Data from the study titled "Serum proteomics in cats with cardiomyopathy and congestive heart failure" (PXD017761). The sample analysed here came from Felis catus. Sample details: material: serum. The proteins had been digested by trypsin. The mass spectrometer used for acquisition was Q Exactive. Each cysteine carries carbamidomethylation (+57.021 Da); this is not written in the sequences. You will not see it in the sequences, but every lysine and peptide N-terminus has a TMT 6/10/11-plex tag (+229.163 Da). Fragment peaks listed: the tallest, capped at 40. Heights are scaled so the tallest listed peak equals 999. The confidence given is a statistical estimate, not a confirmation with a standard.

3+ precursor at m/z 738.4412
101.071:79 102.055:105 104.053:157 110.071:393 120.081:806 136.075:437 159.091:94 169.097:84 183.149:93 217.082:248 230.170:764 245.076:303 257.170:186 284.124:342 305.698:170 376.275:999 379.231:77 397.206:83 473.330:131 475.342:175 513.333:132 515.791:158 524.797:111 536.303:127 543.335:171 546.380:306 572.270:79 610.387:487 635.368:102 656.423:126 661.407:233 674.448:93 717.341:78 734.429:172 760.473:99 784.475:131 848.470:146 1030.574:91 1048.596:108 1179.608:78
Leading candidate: LEYVGGISMLIVVPHK - 99%
Modifications: only the fixed ones; Formula: C98[13C]8H175N21[15N]2O25S; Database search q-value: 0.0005
Peak labels: imm. E 102.06 | imm. M 104.05 | imm. H 110.07 | imm. Y 136.08 | whole tag 230.17 | y2(2+) 257.17 | y3(2+) 305.70 | y1 376.28 | y2 513.33 | y3 610.39 | b4 734.43 | b6 848.47 | b8-H2O 1030.57 | b8 1048.60